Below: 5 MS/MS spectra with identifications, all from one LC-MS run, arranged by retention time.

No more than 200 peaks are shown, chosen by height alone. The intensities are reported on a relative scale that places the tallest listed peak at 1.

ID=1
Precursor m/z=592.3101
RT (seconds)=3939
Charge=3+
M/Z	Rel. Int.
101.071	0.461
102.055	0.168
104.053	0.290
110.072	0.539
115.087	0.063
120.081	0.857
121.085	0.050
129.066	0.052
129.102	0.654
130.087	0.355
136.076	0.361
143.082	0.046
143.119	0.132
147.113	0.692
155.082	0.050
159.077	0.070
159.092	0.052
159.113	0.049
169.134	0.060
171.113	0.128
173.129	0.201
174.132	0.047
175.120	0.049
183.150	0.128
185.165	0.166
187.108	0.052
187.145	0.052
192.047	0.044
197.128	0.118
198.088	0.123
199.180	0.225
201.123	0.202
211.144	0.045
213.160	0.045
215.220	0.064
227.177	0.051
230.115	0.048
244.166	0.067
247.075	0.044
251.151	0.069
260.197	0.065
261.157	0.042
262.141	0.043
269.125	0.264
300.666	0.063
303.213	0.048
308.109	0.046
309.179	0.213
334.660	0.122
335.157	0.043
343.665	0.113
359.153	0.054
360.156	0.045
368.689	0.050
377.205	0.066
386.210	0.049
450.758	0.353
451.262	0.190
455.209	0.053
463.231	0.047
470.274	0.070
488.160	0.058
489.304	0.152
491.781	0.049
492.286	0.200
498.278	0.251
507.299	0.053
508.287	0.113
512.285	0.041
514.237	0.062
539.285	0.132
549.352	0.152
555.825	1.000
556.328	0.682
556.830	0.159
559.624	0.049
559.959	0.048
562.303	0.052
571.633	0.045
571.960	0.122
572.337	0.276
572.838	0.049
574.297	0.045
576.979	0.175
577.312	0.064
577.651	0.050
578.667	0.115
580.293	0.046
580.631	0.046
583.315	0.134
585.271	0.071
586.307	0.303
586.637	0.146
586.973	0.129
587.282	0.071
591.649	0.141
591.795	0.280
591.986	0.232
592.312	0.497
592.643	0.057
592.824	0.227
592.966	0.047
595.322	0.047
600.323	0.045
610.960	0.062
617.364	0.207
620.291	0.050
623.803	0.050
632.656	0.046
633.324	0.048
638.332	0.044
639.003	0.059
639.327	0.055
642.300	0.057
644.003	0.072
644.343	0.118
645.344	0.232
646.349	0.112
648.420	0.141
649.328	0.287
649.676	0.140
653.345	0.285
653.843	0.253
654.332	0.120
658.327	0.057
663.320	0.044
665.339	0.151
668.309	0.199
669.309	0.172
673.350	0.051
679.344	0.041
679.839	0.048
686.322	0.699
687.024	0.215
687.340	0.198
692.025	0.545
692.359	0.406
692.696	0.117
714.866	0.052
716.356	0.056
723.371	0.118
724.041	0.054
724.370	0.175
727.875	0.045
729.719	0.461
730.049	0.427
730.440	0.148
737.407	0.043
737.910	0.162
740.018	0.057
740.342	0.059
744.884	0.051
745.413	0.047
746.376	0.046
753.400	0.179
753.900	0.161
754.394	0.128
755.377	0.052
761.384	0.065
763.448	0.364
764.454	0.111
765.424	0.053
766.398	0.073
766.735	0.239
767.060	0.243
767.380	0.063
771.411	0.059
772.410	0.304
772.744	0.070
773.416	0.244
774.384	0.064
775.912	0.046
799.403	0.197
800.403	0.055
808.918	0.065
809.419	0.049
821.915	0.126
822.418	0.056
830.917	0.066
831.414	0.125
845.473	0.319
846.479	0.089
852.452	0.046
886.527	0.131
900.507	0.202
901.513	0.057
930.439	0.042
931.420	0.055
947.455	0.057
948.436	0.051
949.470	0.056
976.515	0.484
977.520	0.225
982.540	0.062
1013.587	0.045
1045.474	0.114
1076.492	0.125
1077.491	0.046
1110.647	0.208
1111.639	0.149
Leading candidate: QARDNTIMDLQTQLK
Posterior probability: 98%
Lower-ranked matches: none found
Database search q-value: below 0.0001 | Protein match: ELKS/Rab6-interacting/CAST family member 1 (Erc1, Q99MI1) | Taxon: Mus musculus | Neutral mass: 1773.908 Da
Explained peaks: y1 +K (147.11), y2 +L (260.20), y4 +TQ (489.30), y5 +Q (617.36), y6 +L (730.44), y7 +D (845.47), y8 +M (976.52), b5 (585.27), b6 +T (686.32), b6^2 (343.67), b7 +I (799.40), b8 +M (930.44), b9 +D (1045.47), y1-H2O (129.10), y1-NH3 (130.09), b6-H2O (668.31), b6-H2O^2 (334.66), b9-H2O^2 (514.24), a1 (101.07), a6 (658.33), a7 (771.41), precursor-H2O^3 (586.31), precursor^3 (592.31), internal IMD (360.16), imm(M) (104.05), precursor-H2O^3 isotope (586.64), precursor-H2O^3 2nd isotope (586.97), precursor^3 isotope (592.64), b6-H2O isotope (669.31), b7 isotope (800.40), y7 isotope (846.48), y8 isotope (977.52)

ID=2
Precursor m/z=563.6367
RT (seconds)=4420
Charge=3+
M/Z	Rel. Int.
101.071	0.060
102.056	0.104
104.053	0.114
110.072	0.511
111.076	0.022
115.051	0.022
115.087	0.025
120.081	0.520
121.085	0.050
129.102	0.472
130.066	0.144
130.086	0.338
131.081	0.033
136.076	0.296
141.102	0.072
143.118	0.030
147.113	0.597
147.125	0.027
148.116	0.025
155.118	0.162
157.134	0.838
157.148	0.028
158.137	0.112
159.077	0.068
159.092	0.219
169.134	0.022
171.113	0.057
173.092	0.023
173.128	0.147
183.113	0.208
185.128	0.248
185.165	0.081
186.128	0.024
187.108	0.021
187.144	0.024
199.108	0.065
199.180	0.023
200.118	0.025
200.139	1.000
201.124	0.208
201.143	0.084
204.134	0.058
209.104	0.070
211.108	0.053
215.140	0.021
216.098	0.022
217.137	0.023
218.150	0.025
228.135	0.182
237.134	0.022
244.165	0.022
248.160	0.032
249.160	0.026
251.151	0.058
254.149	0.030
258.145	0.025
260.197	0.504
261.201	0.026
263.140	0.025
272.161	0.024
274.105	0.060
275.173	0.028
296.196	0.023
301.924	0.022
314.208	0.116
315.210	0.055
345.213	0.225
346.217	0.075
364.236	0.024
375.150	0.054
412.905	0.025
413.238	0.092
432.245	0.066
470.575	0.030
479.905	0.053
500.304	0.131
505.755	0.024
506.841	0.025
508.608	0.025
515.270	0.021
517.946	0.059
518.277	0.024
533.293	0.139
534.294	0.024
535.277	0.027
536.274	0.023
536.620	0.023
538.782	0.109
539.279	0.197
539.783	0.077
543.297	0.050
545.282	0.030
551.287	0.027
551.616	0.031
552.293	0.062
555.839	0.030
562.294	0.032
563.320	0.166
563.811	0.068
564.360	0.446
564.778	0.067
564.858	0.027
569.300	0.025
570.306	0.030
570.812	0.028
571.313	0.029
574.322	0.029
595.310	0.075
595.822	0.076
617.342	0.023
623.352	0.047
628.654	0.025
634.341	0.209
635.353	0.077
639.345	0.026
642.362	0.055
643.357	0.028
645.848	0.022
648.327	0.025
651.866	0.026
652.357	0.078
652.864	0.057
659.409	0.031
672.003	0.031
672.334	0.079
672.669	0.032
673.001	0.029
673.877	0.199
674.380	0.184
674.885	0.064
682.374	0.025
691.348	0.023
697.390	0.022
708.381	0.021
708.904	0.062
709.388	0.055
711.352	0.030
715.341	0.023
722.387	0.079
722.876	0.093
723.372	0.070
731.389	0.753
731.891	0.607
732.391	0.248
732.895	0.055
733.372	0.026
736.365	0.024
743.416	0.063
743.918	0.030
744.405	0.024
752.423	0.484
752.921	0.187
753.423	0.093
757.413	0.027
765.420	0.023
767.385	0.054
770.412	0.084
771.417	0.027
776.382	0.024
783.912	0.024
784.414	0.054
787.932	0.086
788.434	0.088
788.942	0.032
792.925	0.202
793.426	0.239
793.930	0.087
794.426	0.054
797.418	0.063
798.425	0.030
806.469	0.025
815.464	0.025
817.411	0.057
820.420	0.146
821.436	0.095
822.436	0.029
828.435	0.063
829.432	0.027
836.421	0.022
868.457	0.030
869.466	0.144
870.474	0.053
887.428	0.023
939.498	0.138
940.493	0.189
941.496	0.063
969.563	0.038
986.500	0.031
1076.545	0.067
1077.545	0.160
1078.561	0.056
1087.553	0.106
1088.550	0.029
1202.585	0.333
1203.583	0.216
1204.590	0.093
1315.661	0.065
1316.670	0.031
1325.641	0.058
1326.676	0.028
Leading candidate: NLDTVRAVWTTGDIK
Posterior probability: 99%
Lower-ranked matches: none found
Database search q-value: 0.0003 | Protein match: Katanin p80 WD40 repeat-containing subunit B1 (Katnb1, Q8BG40) | Taxon: Mus musculus | Neutral mass: 1687.888 Da
Explained peaks: y1 +K (147.11), y2 +I (260.20), y4 +GD (432.25), y5 +T (533.29), y6 +T (634.34), y7 +W (820.42), y11^2 (623.35), y12^2 +T (673.88), y13^2 +D (731.39), y14^2 +L (787.93), b2 +NL (228.14), b7 (770.41), y1-H2O (129.10), y1-NH3 (130.09), y5-H2O^2 (258.15), y13-H2O^2 (722.39), y13-NH3^2 (722.88), b2-NH3 (211.11), a2 (200.14), internal TGD (274.11), internal TTGD (375.15), imm(W) (159.09), y1 isotope (148.12), a2 isotope (201.14), y2 isotope (261.20), y5 isotope (534.29), y12^2 isotope (674.38), y12^2 2nd isotope (674.89), y13-NH3^2 isotope (723.37), y13^2 isotope (731.89), y13^2 2nd isotope (732.39), y13^2 3rd isotope (732.90), b7 isotope (771.42), y14^2 isotope (788.43), y14^2 2nd isotope (788.94)
Probably co-isolated: ALSLLLHAADISHPTK, 3+, precursor 562.99. Ions: b2 (185.13), y2 (248.16), b3 (272.16), y3 (345.21), y5 (569.30), y7 (797.42), y8 (868.46), y10 (1076.55)

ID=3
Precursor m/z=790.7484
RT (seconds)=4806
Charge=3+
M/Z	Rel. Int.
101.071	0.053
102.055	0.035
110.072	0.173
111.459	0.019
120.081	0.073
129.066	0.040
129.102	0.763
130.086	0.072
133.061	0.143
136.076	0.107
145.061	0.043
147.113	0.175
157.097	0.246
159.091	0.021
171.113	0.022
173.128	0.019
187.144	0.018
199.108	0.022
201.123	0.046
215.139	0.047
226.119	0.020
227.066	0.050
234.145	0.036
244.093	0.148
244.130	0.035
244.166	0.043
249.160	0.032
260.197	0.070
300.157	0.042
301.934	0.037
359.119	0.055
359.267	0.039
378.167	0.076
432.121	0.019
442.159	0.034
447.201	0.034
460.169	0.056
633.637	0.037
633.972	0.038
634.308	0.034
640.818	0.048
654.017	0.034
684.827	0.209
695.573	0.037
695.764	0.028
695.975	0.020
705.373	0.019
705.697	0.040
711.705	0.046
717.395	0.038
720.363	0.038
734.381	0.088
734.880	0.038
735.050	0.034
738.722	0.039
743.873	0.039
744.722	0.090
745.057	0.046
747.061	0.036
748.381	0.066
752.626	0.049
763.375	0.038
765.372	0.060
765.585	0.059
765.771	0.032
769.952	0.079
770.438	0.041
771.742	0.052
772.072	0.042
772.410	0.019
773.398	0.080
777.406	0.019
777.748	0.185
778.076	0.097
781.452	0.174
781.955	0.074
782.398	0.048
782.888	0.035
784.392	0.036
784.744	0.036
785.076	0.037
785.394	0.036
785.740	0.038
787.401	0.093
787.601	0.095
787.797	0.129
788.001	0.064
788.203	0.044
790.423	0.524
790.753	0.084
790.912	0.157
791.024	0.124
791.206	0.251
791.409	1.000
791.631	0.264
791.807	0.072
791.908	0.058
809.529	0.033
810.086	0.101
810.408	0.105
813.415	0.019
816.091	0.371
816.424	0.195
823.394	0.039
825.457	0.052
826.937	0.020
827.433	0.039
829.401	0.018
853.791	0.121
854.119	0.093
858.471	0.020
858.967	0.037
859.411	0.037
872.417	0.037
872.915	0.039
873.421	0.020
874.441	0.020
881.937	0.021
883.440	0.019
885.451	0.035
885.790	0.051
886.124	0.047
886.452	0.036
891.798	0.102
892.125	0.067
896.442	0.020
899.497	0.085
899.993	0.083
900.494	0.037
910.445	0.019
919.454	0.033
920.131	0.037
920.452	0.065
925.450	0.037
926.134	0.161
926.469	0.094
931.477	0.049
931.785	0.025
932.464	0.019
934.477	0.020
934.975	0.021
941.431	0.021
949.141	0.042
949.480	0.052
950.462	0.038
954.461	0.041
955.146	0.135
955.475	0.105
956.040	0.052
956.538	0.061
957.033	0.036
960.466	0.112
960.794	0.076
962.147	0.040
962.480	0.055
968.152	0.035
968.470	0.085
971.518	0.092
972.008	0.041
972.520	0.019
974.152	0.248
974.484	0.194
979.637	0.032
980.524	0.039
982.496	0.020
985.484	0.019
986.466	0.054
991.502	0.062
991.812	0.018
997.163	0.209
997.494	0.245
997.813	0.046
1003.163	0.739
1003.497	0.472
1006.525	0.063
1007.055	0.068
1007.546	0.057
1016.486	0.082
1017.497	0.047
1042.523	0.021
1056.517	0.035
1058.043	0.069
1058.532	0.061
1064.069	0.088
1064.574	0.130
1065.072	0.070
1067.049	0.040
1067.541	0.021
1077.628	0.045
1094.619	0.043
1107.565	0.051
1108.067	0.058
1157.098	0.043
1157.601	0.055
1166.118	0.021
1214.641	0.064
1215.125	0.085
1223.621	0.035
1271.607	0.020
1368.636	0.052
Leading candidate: DQDTLMQHGIHDGLTVHLVIK
Posterior probability: 90%
Lower-ranked matches: none found
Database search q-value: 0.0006 | Protein match: Ubiquilin-2 (Ubqln2, Q9QZM0) | Taxon: Mus musculus | Neutral mass: 2369.223 Da
Explained peaks: y1 +K (147.11), y2 +I (260.20), y3 +V (359.27), y7 (809.53), y9 +GL (979.64), y14^2 (769.95), y16^2 +MQ (899.50), y17^2 +L (956.04), y19^2 +DT (1064.07), b2 +DQ (244.09), b3 +D (359.12), b4 +T (460.17), y1-H2O (129.10), y1-NH3 (130.09), y10-NH3 (1077.63), y15-NH3^2 (825.46), b2-NH3 (227.07), b4-H2O (442.16), b16-H2O^2 (872.42), b17-NH3^2 (941.43), precursor-H2O^3 (784.74), precursor^3 (790.75), imm(Q) (101.07), imm(H) (110.07), precursor-H2O^3 isotope (785.08), b16-H2O^2 isotope (872.92), b16-H2O^2 2nd isotope (873.42), y16^2 isotope (899.99), y16^2 2nd isotope (900.49), y17^2 isotope (956.54), y17^2 2nd isotope (957.03), y19^2 isotope (1064.57), y19^2 2nd isotope (1065.07)

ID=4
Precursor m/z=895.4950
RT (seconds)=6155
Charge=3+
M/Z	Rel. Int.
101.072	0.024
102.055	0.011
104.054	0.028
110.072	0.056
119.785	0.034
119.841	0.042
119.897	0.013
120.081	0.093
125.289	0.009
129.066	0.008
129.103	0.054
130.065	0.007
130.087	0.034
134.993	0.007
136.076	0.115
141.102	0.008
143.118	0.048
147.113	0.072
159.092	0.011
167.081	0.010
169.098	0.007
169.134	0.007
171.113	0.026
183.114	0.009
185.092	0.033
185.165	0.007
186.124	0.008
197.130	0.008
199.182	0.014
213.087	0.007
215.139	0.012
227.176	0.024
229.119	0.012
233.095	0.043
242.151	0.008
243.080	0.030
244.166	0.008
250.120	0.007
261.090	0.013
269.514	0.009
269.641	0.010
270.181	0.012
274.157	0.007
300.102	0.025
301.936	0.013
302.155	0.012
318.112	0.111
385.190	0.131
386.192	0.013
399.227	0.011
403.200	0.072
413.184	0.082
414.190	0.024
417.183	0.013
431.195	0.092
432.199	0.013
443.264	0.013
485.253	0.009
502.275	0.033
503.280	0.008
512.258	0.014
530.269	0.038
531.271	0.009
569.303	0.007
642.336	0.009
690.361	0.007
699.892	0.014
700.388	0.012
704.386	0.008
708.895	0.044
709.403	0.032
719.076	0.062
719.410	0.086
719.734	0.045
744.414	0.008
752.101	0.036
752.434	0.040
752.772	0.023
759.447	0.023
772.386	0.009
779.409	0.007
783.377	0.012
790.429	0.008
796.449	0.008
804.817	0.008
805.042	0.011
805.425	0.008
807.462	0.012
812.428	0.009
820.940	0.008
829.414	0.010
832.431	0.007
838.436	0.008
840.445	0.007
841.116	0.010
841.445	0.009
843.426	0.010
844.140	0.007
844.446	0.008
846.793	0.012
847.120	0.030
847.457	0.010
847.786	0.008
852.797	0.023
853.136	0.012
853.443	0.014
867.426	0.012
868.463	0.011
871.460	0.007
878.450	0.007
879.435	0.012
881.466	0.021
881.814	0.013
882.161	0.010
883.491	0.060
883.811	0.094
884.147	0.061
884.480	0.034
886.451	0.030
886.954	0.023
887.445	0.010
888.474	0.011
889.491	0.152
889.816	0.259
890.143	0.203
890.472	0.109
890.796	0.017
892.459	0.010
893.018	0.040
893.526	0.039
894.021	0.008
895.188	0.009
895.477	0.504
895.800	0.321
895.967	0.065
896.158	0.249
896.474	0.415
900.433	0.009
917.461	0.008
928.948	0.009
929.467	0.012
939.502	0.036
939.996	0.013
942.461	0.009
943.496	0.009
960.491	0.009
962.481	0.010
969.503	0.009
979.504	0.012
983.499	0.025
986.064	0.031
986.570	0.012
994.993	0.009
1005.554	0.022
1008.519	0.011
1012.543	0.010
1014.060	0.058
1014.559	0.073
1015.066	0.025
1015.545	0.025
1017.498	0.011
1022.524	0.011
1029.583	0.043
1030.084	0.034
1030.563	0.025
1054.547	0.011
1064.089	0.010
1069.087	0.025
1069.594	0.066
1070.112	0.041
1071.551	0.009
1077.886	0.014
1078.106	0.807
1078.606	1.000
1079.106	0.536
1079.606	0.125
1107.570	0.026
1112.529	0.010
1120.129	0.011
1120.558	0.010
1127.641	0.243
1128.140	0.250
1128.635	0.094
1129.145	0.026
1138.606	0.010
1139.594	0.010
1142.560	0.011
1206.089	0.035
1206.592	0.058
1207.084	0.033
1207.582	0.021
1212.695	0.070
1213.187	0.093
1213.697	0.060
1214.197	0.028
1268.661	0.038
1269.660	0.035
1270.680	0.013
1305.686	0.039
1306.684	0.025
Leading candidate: EMGIVPSWGGTSRLVEIIGSRQALK
Posterior probability: 90%
Lower-ranked matches: none found
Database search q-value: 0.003 | Protein match: Ethylmalonyl-CoA decarboxylase (Echdc1, Q9D9V3) | Taxon: Mus musculus | Neutral mass: 2683.463 Da
Explained peaks: y1 +K (147.11), y7 (759.45), y17^2 (893.02), y18^2 +W (986.06), y19^2 +S (1029.58), y20^2 +P (1078.11), y21^2 +V (1127.64), y23^2 +GI (1212.70), b2 +EM (261.09), b3 +G (318.11), b4 +I (431.20), b5 +V (530.27), b8 +PSW (900.43), y1-H2O (129.10), y1-NH3 (130.09), y20-H2O^2 (1069.09), y20-NH3^2 (1069.59), b2-H2O (243.08), b3-H2O (300.10), b4-H2O (413.18), b5-H2O (512.26), b19-NH3^2 (983.50), a1 (102.06), a2 (233.10), a4 (403.20), precursor-H2O^3 (889.49), internal GI-CO (143.12), internal PS-H2O (167.08), internal VP-CO (169.13), internal GI (171.11), internal PS (185.09), internal VP (197.13), internal II-CO (199.18), internal II (227.18), internal VE (229.12), internal GIV (270.18), internal MGI (302.16), imm(Q) (101.07), imm(M) (104.05), imm(W) (159.09), b4-H2O isotope (414.19), b4 isotope (432.20), b5 isotope (531.27), y17^2 isotope (893.53), y17^2 2nd isotope (894.02), y18^2 isotope (986.57), y19^2 isotope (1030.08), y20^2 isotope (1078.61), y20^2 2nd isotope (1079.11), y20^2 3rd isotope (1079.61), y21^2 isotope (1128.14), y21^2 2nd isotope (1128.64), y21^2 3rd isotope (1129.15), y23^2 isotope (1213.19), y23^2 2nd isotope (1213.70), y23^2 3rd isotope (1214.20)

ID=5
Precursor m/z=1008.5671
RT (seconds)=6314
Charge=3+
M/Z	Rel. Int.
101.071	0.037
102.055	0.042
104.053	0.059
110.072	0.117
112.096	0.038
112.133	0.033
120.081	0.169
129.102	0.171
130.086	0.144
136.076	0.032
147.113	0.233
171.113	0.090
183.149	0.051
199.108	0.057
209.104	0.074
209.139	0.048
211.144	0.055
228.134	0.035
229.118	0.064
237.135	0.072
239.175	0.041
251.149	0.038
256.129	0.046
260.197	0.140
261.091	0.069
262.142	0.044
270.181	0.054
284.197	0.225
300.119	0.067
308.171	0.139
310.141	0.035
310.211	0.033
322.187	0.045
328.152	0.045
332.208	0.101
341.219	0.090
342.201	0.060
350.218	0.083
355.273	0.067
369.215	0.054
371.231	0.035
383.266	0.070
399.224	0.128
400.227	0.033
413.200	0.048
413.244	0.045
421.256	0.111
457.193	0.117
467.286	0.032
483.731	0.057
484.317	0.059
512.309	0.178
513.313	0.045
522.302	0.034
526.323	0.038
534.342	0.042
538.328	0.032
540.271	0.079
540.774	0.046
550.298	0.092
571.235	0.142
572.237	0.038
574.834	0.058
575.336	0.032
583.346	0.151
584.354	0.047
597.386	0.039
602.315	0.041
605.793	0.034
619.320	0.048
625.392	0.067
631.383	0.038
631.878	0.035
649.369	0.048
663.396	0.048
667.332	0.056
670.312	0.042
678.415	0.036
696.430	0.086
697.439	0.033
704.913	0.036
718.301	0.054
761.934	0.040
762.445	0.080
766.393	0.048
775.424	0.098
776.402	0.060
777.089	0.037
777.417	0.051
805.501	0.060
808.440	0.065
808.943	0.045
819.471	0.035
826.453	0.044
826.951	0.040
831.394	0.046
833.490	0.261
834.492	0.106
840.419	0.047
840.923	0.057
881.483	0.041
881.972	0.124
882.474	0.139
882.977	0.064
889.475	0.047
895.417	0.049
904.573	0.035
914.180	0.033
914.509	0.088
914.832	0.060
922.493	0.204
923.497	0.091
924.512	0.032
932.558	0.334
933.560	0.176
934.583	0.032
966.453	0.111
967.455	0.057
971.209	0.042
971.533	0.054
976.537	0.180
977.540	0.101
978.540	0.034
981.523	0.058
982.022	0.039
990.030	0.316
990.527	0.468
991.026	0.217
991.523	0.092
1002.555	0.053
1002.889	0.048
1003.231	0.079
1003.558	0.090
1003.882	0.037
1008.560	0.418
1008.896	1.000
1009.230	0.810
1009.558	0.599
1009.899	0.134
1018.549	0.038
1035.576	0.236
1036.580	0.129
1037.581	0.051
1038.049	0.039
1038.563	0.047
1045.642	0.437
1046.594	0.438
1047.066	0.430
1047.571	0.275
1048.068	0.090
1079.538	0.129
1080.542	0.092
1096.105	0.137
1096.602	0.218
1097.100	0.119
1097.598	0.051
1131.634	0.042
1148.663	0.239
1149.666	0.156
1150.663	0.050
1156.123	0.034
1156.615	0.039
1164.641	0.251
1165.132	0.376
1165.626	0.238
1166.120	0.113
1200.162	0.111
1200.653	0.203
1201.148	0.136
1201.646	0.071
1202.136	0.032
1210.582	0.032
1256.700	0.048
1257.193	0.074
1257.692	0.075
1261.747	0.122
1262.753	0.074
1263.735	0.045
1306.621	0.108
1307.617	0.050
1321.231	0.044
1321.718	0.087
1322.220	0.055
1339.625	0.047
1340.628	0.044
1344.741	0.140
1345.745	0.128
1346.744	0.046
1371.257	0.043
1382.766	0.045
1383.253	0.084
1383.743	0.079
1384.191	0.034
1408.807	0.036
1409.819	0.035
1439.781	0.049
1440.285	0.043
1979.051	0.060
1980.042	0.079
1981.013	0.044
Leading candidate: IGIVELAHVLPTEENFLLLFRCQQLK
Posterior probability: 99%
Lower-ranked matches: none found
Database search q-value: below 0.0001 | Protein match: Calbindin (Calb1, P12658) | Taxon: Mus musculus | Neutral mass: 3022.679 Da
Explained peaks: y1 +K (147.11), y2 +L (260.20), y5 +CQQ (619.32), y6 +R (775.42), y7 +F (922.49), y8 +L (1035.58), y9 +L (1148.66), y9^2 (574.83), y10 +L (1261.75), y10^2 (631.38), y11 +F (1408.81), y11^2 (704.91), y12^2 +N (761.93), y13^2 +E (826.45), y16 +PTE (1979.05), y16^2 (990.03), y18^2 +VL (1096.11), y19^2 +H (1164.64), y20^2 +A (1200.16), y21^2 +L (1256.70), y22^2 +E (1321.23), b2 +IG (171.11), b3 +I (284.20), b4 +V (383.27), b5 +E (512.31), b6 +L (625.39), b7 +A (696.43), b8 +H (833.49), b9 +V (932.56), b10 +L (1045.64), b15^2 (808.44), b16^2 +F (881.97), b24^2 (1382.77), y1-H2O (129.10), y1-NH3 (130.09), y3-NH3 (371.23), y8-NH3 (1018.55), y9-NH3 (1131.63), y16-NH3^2 (981.52), y17-NH3^2 (1038.05), y19-NH3^2 (1156.12), b7-H2O (678.42), a4 (355.27), a5 (484.32), precursor-H2O^3 (1002.56), precursor^3 (1008.56), internal LP-CO (183.15), internal PT (199.11), internal AH (209.10), internal HV-CO (209.14), internal LP (211.14), internal VE (229.12), internal HV (237.14), internal GIV (270.18), internal AHV (308.17), internal PTE-H2O (310.14), internal VLP (310.21), internal LAH (322.19), internal PTE (328.15), internal IVE (342.20), internal HVL (350.22), internal GIVE (399.22), internal LAHV (421.26), internal PTEE (457.19), internal PTEEN (571.24), internal PTEENF (718.30), imm(Q) (101.07), imm(E) (102.06), imm(H) (110.07), imm(F) (120.08), internal GIVE isotope (400.23), b5 isotope (513.31), internal PTEEN isotope (572.24), y9^2 isotope (575.34), y10^2 isotope (631.88), b7 isotope (697.44), b15^2 isotope (808.94), y13^2 isotope (826.95), b8 isotope (834.49), b16^2 isotope (882.47), b16^2 2nd isotope (882.98), y7 isotope (923.50), b9 isotope (933.56), y16-NH3^2 isotope (982.02), y16^2 isotope (990.53), y16^2 2nd isotope (991.03), y16^2 3rd isotope (991.52), precursor-H2O^3 isotope (1002.89), precursor-H2O^3 2nd isotope (1003.23), precursor-H2O^3 3rd isotope (1003.56), precursor^3 isotope (1008.90), precursor^3 2nd isotope (1009.23), precursor^3 3rd isotope (1009.56), y8 isotope (1036.58), y8 2nd isotope (1037.58), y18^2 isotope (1096.60), y18^2 2nd isotope (1097.10), y18^2 3rd isotope (1097.60), y9 isotope (1149.67), y9 2nd isotope (1150.66), y19-NH3^2 isotope (1156.62), y20^2 isotope (1200.65), y20^2 2nd isotope (1201.15), y20^2 3rd isotope (1201.65), y21^2 isotope (1257.19), y21^2 2nd isotope (1257.69), y10 isotope (1262.75), y11 isotope (1409.82), y16 isotope (1980.04)

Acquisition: Sample from Mus musculus. Label-free total protein approach proteomics comparing young (1 month) and aged (22 month) mouse brains. Hippocampus, frontal cortex and cerebellum from five animals per age group were analysed to assess age-related changes in energy metabolism and neurotransmission proteins. Conditions of this sample: strain: C57BL/10J; extract: SDS lysate, MED FASP LysC and trypsin digest. Proteolysis was carried out with trypsin. Precursors were fragmented using HCD; instrument: Q Exactive HF.